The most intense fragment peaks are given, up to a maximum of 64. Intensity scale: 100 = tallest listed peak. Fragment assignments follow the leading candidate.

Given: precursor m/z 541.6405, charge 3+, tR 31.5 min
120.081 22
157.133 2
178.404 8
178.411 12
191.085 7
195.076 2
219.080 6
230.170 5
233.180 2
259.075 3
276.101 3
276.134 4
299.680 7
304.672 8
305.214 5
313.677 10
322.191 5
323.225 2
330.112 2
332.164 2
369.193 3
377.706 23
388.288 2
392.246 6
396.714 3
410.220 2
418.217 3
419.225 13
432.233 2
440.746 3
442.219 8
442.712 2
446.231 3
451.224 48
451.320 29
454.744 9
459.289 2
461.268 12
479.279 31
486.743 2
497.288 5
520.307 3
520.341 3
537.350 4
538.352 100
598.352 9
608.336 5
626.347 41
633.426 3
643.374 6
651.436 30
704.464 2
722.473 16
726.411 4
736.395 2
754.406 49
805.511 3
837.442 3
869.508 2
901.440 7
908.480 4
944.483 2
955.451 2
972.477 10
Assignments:
451.320: y1
538.352: y2
651.436: y3
722.473: y4
869.508: y5
392.246: b1
479.279: b2
626.347: b3
754.406: b4
901.440: b5
972.477: b6
520.341: y2-H2O
633.426: y3-H2O
704.464: y4-H2O
805.511: y5-CH4SO
461.268: b2-H2O
608.336: b3-H2O
736.395: b4-H2O
837.442: b5-CH4SO
908.480: b6-CH4SO
955.451: b6-NH3
598.352: a3
726.411: a4
944.483: a6
520.307: precursor-CH4SO³⁺
191.085: M(ox)A-CO internal
219.080: M(ox)A internal
276.101: QM(ox) internal
276.134: FQ internal
332.164: M(ox)AL internal
120.081: Imm-F
305.214: whole tag
Best match: (tmtpro)-SSFQM(ox)ALSK(tmtpro) [very strong, 99%]
Modifications: a TMTpro tag on the N-terminus, oxidation on M5 and a TMTpro tag on K9 | Formula: C59[13C]14H121N13[15N]4O21S | Monoisotopic mass: 1621.8995 Da | Error: +0.1 ppm | Explained intensity: 67% | Bond coverage: 8 of 8 | Source protein: Isocitrate dehydrogenase [NADP] cytoplasmic (IDH1, O75874) | Protein positions: 195-203 | Neutral mass: 1621.900 Da | Termini: one end was not made by the enzyme | Residues the ladder does not order: none

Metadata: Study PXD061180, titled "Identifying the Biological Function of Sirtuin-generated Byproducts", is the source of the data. The sample was obtained from Homo sapiens. Recorded for this sample: strain: HCT116; material: cell lysate; extract: soluble fraction after 48-58 °C heat gradient; multiplexed treatments: water control, O-acetyl-ADP-ribose, ADP-ribose, nicotinamide, NAD, AMP (1 mM each). Peptides were generated by digestion with trypsin. MS/MS on Orbitrap Fusion Lumos, fragmentation by HCD.